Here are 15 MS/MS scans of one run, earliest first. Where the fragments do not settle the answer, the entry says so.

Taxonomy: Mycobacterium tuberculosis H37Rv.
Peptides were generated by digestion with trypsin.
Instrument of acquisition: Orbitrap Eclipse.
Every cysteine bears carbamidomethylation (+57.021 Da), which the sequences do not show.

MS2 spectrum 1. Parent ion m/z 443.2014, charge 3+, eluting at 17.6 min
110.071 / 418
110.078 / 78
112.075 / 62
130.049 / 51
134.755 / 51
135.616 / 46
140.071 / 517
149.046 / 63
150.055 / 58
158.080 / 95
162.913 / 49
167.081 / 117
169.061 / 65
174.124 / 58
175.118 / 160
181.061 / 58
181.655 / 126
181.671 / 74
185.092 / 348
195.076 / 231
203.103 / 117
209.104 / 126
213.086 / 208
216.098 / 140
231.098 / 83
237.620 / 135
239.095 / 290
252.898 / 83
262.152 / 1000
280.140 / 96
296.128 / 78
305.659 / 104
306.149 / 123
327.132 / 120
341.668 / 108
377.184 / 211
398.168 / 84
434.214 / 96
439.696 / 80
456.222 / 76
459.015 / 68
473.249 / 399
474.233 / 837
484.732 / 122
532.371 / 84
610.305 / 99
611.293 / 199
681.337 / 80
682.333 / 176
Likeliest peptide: ETETNAAHPN(deam)SR
Match confidence: 98%
Not ruled out: none
Error: +1.8 ppm
Matched intensity: 54%
Bonds covered: 9 of 11
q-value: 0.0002
Measured neutral mass: 1326.582 Da
Peak labels: 175.118 = y1 | 262.152 = y2 | 377.184 = y3 | 474.233 = y4 | 237.620 = y4^2 | 611.293 = y5 | 306.149 = y5^2 | 682.333 = y6 | 341.668 = y6^2 | 434.214 = y8^2 | 484.732 = y9^2 | 231.098 = b2 | 456.222 = y4-H2O | 213.086 = b2-H2O | 203.103 = a2 | 209.104 = int(AH) | 216.098 = int(TN) | 280.140 = int(AAH) | 110.071 = H immonium

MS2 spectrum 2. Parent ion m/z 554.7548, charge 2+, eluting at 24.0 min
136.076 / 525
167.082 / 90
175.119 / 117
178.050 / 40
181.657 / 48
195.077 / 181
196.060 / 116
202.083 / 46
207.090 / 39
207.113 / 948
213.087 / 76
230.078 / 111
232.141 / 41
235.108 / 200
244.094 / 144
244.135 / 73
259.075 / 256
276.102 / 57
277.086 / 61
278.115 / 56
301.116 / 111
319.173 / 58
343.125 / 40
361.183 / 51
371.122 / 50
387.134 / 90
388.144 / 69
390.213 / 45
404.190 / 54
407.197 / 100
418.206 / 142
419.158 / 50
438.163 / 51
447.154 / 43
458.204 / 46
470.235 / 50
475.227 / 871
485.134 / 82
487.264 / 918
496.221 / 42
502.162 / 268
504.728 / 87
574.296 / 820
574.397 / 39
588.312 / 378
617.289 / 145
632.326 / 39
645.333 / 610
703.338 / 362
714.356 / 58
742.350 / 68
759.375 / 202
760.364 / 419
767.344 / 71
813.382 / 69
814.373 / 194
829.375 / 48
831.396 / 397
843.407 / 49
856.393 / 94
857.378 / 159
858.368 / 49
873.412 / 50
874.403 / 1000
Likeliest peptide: AYN(deam)NASPASGR
Match confidence: 70%
Not ruled out: AYNN(deam)ASPASGR (30%)
Same sequence; the site is what is uncertain.
Measured neutral mass: 1107.495 Da
Peak labels (top candidate): 175.119 = y1 | 232.141 = y2 | 319.173 = y3 | 390.213 = y4 | 487.264 = y5 | 244.135 = y5^2 | 574.296 = y6 | 645.333 = y7 | 759.375 = y8 | 874.403 = y9 | 235.108 = b2 | 470.235 = y5-NH3 | 742.350 = y8-NH3 | 856.393 = y9-H2O | 857.378 = y9-NH3 | 447.154 = b4-NH3 | 207.113 = a2 | 202.083 = int(N(deam)N-CO) | 230.078 = int(N(deam)N) | 301.116 = int(N(deam)NA) | 388.144 = int(N(deam)NAS) | 136.076 = Y immonium

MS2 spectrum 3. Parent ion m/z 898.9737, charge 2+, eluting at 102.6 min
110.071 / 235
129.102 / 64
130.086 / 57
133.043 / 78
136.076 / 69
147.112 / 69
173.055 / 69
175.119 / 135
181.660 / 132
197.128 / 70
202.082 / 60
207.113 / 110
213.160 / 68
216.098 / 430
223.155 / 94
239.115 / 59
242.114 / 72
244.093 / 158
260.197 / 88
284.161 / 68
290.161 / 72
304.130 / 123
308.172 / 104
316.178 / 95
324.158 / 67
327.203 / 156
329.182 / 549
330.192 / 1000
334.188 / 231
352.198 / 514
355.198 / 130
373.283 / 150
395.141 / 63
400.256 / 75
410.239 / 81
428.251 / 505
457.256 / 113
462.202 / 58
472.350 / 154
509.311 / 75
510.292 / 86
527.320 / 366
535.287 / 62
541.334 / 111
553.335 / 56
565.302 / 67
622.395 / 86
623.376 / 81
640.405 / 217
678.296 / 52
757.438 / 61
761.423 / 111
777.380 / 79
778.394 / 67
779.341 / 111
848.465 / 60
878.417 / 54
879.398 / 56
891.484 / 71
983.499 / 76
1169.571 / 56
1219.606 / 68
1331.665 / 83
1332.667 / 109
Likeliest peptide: LTHIPSGIVVTCQNEK isolated at M+1
Match confidence: 80%
Not ruled out: none
Measured neutral mass: 1795.933 Da (M+1 peak)
Peak labels: 147.112 = y1 | 678.296 = y5 | 779.341 = y6 | 878.417 = y7 | 1331.665 = y12 | 352.198 = b3 | 410.239 = b8^2 | 509.311 = b10^2 | 129.102 = y1-H2O | 130.086 = y1-NH3 | 197.128 = b2-H2O | 334.188 = b3-H2O | 110.071 = H immonium | 133.043 = C(cam) immonium | 1332.667 = y12 M+1

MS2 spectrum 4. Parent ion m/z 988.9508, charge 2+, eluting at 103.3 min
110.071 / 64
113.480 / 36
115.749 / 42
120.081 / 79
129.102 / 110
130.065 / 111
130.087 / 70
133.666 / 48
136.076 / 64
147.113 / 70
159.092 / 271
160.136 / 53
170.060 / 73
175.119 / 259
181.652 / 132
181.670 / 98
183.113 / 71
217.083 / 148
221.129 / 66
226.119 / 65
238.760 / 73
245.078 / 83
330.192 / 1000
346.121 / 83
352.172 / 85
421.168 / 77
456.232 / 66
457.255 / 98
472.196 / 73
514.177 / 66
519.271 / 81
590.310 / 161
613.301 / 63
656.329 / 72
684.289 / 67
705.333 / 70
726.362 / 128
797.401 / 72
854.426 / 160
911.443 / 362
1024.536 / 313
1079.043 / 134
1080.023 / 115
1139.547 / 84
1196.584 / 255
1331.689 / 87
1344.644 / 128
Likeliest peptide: WTDETFGDIGGAGGGVSGHR isolated at M+1
Match confidence: 90%
Not ruled out: none
Matched intensity: 39%
Bonds covered: 9 of 19
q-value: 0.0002
Measured neutral mass: 1975.887 Da (M+1 peak)
Peak labels: 175.119 = y1 | 456.232 = y4 | 726.362 = y8 | 797.401 = y9 | 854.426 = y10 | 911.443 = y11 | 1024.536 = y12 | 1139.547 = y13 | 1196.584 = y14 | 352.172 = y3-NH3 | 346.121 = int(TDE) | 421.168 = int(TFGD) | 110.071 = H immonium | 120.081 = F immonium | 159.092 = W immonium

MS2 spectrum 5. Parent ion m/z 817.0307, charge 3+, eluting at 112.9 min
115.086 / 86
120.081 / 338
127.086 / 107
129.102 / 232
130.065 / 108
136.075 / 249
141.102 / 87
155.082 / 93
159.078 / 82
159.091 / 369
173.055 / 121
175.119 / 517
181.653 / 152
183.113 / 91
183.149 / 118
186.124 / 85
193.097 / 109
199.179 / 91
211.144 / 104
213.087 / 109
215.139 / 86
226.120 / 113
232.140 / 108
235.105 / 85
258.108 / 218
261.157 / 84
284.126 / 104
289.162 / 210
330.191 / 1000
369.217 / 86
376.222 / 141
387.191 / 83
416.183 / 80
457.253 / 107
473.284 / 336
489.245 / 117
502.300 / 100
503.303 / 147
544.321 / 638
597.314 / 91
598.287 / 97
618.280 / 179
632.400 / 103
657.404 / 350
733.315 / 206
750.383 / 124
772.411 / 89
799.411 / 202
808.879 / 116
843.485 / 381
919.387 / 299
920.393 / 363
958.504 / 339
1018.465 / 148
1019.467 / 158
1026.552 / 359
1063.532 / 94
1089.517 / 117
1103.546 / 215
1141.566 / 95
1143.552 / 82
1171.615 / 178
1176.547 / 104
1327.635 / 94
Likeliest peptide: GDEITDAVMDGPASAVWDEAENR isolated at M+1
Match confidence: 90%
Not ruled out: none
Matched intensity: 27%
Bonds covered: 10 of 22
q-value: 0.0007
Measured neutral mass: 2448.070 Da (M+1 peak)
Peak labels: 175.119 = y1 | 289.162 = y2 | 489.245 = y4 | 618.280 = y5 | 733.315 = y6 | 919.387 = y7 | 1018.465 = y8 | 1089.517 = y9 | 1176.547 = y10 | 173.055 = b2 | 226.120 = int(GPA) | 387.191 = int(TDAV) | 159.091 = W immonium | 920.393 = y7 M+1 | 1019.467 = y8 M+1

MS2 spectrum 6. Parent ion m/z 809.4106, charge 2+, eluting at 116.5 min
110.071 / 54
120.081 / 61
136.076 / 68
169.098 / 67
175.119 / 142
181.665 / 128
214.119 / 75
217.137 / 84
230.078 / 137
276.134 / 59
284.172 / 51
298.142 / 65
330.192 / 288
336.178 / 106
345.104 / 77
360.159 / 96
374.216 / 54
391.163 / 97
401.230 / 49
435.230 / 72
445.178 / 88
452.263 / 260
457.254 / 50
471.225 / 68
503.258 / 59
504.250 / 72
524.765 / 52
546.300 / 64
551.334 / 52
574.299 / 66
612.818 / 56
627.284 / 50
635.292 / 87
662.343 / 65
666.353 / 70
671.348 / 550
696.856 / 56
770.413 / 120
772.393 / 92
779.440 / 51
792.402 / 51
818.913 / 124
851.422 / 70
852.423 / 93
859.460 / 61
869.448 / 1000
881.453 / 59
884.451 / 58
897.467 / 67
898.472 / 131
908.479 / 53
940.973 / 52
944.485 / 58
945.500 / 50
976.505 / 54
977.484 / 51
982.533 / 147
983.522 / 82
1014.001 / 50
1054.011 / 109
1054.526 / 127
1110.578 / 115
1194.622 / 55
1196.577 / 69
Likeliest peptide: MLDFGALPPEINSGR isolated at M+1
Match confidence: 99%
Not ruled out: none
Matched intensity: 32%
Bonds covered: 6 of 14
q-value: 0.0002
Measured neutral mass: 1616.807 Da (M+1 peak)
Peak labels: 175.119 = y1 | 546.300 = y5 | 772.393 = y7 | 869.448 = y8 | 435.230 = y8^2 | 982.533 = y9 | 360.159 = b3 | 635.292 = b6 | 852.423 = y8-NH3 | 217.137 = a2 | 276.134 = int(FGA) | 391.163 = int(DFGA) | 120.081 = F immonium

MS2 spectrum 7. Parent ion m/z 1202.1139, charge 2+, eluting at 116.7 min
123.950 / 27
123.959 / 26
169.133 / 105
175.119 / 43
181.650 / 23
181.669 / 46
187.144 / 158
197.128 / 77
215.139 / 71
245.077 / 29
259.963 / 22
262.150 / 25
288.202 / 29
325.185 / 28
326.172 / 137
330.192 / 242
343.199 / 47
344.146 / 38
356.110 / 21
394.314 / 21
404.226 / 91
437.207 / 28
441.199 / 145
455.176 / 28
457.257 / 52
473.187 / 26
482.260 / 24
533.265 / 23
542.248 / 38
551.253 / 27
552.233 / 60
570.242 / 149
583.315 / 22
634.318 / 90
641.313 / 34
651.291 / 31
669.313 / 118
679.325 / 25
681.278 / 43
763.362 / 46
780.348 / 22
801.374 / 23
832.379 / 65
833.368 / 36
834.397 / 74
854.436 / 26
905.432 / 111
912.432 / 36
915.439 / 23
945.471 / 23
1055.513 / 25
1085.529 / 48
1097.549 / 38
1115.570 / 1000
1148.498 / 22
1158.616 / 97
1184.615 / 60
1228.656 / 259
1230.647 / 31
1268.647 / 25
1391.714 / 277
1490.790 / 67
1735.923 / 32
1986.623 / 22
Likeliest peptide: TLQPVEDEVYLPIAAETEAASR isolated at M+1
Match confidence: 99%
Not ruled out: none
Matched intensity: 69%
Bonds covered: 14 of 21
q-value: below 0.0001
Measured neutral mass: 2402.213 Da (M+1 peak)
Peak labels: 175.119 = y1 | 262.150 = y2 | 404.226 = y4 | 533.265 = y5 | 634.318 = y6 | 763.362 = y7 | 834.397 = y8 | 905.432 = y9 | 1115.570 = y11 | 1228.656 = y12 | 1391.714 = y13 | 1490.790 = y14 | 215.139 = b2 | 343.199 = b3 | 912.432 = b8 | 1097.549 = y11-H2O | 1085.529 = y20-H2O^2 | 197.128 = b2-H2O | 325.185 = b3-H2O | 326.172 = b3-NH3 | 187.144 = a2 | 245.077 = int(ED) | 344.146 = int(VED) | 441.199 = int(PVED) | 473.187 = int(VEDE) | 482.260 = int(PIAAE) | 570.242 = int(PVEDE) | 669.313 = int(PVEDEV)

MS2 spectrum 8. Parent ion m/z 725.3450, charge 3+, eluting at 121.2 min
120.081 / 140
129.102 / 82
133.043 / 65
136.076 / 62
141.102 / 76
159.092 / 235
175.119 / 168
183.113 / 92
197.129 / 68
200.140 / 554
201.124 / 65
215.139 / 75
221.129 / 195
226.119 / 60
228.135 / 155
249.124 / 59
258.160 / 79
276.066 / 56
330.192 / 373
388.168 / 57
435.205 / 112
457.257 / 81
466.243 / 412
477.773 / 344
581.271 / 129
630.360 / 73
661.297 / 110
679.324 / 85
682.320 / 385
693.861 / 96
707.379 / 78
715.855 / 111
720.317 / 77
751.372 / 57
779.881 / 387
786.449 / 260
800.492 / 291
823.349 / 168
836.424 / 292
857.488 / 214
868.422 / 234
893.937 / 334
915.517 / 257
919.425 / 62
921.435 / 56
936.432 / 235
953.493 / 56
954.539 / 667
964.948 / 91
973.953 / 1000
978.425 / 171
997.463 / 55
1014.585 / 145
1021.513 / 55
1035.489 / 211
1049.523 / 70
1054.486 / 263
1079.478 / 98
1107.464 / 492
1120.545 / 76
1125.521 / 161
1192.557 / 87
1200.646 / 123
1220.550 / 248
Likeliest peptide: unassigned
Measured neutral mass: 2173.013 Da

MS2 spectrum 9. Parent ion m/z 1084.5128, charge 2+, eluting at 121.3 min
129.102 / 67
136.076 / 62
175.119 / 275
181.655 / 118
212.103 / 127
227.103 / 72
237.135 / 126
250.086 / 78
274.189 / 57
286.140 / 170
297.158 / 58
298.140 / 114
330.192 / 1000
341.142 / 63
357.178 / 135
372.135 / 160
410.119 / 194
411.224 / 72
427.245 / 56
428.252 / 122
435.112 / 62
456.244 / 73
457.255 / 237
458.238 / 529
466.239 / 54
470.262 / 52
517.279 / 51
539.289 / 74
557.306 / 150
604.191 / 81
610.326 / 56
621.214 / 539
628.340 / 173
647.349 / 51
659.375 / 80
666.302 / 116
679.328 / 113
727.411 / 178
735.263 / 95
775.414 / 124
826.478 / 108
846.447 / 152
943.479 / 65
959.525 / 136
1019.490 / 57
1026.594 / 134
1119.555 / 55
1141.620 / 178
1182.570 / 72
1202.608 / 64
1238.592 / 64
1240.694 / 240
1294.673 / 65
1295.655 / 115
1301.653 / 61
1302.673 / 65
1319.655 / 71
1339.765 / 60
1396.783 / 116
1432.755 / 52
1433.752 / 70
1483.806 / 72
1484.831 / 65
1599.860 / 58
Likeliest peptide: VHPEALQALCTVLNPNCCA isolated at M+1
Match confidence: 99%
Not ruled out: none
Matched intensity: 31%
Bonds covered: 11 of 18
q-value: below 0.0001
Measured neutral mass: 2167.011 Da (M+1 peak)
Peak labels: 250.086 = y2 | 410.119 = y3 | 621.214 = y5 | 735.263 = y6 | 237.135 = b2 | 647.349 = b6 | 775.414 = b7 | 846.447 = b8 | 959.525 = b9 | 1119.555 = b10 | 1319.655 = b12 | 1432.755 = b13 | 604.191 = y5-NH3 | 1202.608 = b11-H2O | 1301.653 = b12-H2O | 1302.673 = b12-NH3 | 298.140 = int(PEA) | 372.135 = int(PNC) | 411.224 = int(PEAL) | 428.252 = int(TVLN) | 435.112 = int(NCC) | 1433.752 = b13 M+1

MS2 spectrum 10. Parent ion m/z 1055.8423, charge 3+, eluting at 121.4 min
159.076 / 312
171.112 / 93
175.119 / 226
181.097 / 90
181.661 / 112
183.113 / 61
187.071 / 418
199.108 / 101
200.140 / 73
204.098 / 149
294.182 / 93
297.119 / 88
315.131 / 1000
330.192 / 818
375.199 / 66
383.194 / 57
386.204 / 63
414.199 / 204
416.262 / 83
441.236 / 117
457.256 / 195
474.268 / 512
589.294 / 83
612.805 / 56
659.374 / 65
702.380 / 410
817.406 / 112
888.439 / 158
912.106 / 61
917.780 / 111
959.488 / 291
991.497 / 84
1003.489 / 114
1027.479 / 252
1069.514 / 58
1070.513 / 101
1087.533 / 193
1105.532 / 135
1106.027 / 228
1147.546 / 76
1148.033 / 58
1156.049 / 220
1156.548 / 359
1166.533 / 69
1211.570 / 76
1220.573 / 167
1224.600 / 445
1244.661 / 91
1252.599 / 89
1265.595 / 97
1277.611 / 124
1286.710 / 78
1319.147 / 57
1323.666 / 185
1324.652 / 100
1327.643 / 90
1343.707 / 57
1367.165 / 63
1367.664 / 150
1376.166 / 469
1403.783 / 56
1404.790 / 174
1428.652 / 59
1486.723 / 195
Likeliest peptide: DAQVPTIETGVGNCHVYVHQAADLDVAER isolated at M+1
Match confidence: 99%
Not ruled out: none
Matched intensity: 72%
Bonds covered: 20 of 28
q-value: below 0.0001
Measured neutral mass: 3164.505 Da (M+1 peak)
Peak labels: 175.119 = y1 | 375.199 = y3 | 474.268 = y4 | 589.294 = y5 | 702.380 = y6 | 817.406 = y7 | 888.439 = y8 | 959.488 = y9 | 1087.533 = y10 | 1224.600 = y11 | 612.805 = y11^2 | 1323.666 = y12 | 1486.723 = y13 | 1027.479 = y18^2 | 1105.532 = y20^2 | 1156.049 = y21^2 | 1220.573 = y22^2 | 1327.643 = y24^2 | 1376.166 = y25^2 | 187.071 = b2 | 315.131 = b3 | 414.199 = b4 | 1070.513 = y10-NH3 | 1147.546 = y21-NH3^2 | 1211.570 = y22-H2O^2 | 1367.165 = y25-H2O^2 | 1367.664 = y25-NH3^2 | 297.119 = b3-H2O | 1265.595 = b13-NH3 | 159.076 = a2 | 386.204 = a4 | 171.112 = int(VA) | 181.097 = int(PT-H2O) | 199.108 = int(PT) | 441.236 = int(PTIE) | 1106.027 = y20^2 M+1 | 1156.548 = y21^2 M+1

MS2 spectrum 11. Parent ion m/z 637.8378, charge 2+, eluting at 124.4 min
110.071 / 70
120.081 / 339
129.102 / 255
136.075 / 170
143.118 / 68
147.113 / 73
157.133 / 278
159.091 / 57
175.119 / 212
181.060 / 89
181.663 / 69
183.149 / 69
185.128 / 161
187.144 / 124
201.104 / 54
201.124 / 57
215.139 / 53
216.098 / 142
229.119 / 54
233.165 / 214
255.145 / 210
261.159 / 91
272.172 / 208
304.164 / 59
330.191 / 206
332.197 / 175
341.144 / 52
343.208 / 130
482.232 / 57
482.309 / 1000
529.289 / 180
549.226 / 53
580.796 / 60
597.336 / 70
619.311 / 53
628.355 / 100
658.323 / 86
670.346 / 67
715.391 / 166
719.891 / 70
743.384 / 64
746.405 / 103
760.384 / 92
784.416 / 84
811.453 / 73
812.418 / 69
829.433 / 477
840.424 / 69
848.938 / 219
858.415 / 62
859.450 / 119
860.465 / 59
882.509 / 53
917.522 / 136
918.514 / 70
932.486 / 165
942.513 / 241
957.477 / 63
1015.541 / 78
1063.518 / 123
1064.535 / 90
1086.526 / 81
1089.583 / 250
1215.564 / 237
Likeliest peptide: IPMWVEETLR isolated at M+1
Match confidence: 85%
Not ruled out: none
Matched intensity: 9%
Bonds covered: 5 of 9
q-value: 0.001
Measured neutral mass: 1273.661 Da (M+1 peak)
Peak labels: 175.119 = y1 | 746.405 = y6 | 932.486 = y7 | 1063.518 = y8 | 580.796 = y9^2 | 183.149 = a2 | 159.091 = W immonium

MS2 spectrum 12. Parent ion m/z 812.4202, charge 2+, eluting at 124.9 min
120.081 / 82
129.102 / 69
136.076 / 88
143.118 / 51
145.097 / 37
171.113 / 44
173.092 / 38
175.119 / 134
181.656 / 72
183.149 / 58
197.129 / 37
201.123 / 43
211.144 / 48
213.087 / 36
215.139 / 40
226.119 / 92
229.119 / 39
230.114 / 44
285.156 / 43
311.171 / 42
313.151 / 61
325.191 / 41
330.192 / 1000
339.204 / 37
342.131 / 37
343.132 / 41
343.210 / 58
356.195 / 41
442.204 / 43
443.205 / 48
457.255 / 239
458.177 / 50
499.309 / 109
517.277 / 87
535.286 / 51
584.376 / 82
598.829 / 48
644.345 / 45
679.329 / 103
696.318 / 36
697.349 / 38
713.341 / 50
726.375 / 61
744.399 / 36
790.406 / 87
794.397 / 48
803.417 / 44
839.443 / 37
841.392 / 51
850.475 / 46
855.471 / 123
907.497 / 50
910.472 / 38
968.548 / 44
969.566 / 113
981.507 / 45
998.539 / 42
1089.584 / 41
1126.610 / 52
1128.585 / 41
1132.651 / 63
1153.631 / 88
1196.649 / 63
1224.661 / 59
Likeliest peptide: TASAFFAAELDRPAR isolated at M+1
Match confidence: 85%
Not ruled out: none
Matched intensity: 15%
Bonds covered: 5 of 14
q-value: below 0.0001
Measured neutral mass: 1622.826 Da (M+1 peak)
Peak labels: 175.119 = y1 | 343.210 = y3 | 499.309 = y4 | 998.539 = y9 | 173.092 = b2 | 839.443 = y7-NH3 | 910.472 = y8-NH3 | 981.507 = y9-NH3 | 1128.585 = y10-NH3 | 313.151 = b4-H2O | 145.097 = a2 | 120.081 = F immonium

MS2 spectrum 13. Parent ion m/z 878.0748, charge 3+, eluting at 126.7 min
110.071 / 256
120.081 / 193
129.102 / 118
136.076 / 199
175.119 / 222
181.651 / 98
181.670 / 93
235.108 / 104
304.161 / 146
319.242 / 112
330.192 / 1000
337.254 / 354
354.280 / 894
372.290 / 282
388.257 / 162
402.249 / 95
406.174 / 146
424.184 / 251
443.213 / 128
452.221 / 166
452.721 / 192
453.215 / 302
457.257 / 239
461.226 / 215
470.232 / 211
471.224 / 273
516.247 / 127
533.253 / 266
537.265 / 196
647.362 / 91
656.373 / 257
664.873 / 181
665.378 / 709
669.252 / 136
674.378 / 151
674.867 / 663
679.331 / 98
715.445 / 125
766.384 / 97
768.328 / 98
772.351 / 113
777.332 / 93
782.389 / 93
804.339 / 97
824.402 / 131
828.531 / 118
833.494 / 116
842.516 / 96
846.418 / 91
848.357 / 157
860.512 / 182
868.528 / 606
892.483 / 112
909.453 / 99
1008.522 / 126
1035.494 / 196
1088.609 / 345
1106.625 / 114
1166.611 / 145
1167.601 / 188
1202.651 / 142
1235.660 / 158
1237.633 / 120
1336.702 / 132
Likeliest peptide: AESEHDWVESSHASAALSYADGLAK isolated at M+1
Match confidence: 65%
Not ruled out: none
Measured neutral mass: 2631.203 Da (M+1 peak)
Peak labels: 388.257 = y4 | 824.402 = y8 | 1008.522 = y10 | 1166.611 = y12 | 1237.633 = y13 | 669.252 = b6 | 129.102 = y1-H2O | 679.331 = y14-NH3^2 | 766.384 = y16-NH3^2 | 110.071 = H immonium | 136.076 = Y immonium

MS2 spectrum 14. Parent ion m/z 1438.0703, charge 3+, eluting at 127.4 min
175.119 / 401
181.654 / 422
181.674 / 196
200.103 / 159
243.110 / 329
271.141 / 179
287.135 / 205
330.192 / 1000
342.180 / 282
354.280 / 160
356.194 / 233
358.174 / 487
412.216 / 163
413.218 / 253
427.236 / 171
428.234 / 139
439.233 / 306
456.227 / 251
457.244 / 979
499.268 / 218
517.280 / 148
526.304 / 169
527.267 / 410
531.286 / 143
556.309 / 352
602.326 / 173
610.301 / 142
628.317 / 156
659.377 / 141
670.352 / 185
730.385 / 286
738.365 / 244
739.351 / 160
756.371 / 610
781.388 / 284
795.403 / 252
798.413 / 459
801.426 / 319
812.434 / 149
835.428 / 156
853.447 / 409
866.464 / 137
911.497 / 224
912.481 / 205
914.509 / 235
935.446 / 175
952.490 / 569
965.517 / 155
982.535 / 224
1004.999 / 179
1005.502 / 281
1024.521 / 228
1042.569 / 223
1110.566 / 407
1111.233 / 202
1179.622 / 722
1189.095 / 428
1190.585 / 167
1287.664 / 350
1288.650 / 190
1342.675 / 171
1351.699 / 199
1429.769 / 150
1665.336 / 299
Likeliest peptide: VSAQAVNQIAPPFN(deam)ATQPVPATVWIQETGDHQLAQAQLDR isolated at M+1
Match confidence: 45%
Not ruled out: VSAQAVNQIAPPFNATQ(deam)PVPATVWIQETGDHQLAQAQLDR isolated at M+1 (20%); VSAQAVNQIAPPFNATQPVPATVWIQETGDHQLAQAQLDR isolated at M+2 (15%); VSAQAVNQIAPPFNATQPVPATVWIQ(deam)ETGDHQLAQAQLDR isolated at M+1 (5%)
The 1 Da shift has two readings: isotope or deamidation.
Measured neutral mass: 4311.189 Da (M+1 peak)
Peak labels (top candidate): 175.119 = y1 | 531.286 = y4 | 602.326 = y5 | 730.385 = y6 | 801.426 = y7 | 914.509 = y8 | 1042.569 = y9 | 1179.622 = y10 | 1004.999 = y17^2 | 1189.095 = y21^2 | 1665.336 = y30^2 | 457.244 = b5 | 556.309 = b6 | 670.352 = b7 | 798.413 = b8 | 911.497 = b9 | 982.535 = b10 | 1342.675 = y24-NH3^2 | 439.233 = b5-H2O | 781.388 = b8-NH3 | 965.517 = b10-NH3 | 271.141 = int(AQA) | 287.135 = int(SAQ) | 342.180 = int(VNQ) | 356.194 = int(NQI) | 358.174 = int(SAQA) | 413.218 = int(QAVN) | 428.234 = int(WIQ) | 1005.502 = y17^2 M+1

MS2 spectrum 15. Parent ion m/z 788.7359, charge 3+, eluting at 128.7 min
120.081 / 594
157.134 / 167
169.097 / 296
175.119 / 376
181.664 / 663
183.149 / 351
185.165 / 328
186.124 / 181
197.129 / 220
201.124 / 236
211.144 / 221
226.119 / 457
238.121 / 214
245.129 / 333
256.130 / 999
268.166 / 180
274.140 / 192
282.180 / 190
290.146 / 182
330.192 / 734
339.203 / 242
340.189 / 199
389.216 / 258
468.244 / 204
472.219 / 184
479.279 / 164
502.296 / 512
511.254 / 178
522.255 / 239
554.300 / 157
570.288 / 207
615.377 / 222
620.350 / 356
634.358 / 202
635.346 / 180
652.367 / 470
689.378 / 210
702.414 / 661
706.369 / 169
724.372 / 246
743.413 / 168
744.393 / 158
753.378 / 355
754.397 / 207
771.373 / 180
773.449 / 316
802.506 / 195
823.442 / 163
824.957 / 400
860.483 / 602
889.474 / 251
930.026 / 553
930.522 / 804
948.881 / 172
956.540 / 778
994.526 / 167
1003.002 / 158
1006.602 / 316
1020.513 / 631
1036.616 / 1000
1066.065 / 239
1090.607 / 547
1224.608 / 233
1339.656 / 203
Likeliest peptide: SSVLPQIEGLDGFCSASLLVDR isolated at M+1
Match confidence: 99%
Not ruled out: none
Matched intensity: 29%
Bonds covered: 11 of 21
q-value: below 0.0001
Measured neutral mass: 2363.186 Da (M+1 peak)
Peak labels: 175.119 = y1 | 290.146 = y2 | 389.216 = y3 | 502.296 = y4 | 615.377 = y5 | 702.414 = y6 | 773.449 = y7 | 860.483 = y8 | 1020.513 = y9 | 1224.608 = y11 | 274.140 = b3 | 256.130 = b3-H2O | 339.203 = int(LPQ) | 468.244 = int(PQIE) | 120.081 = F immonium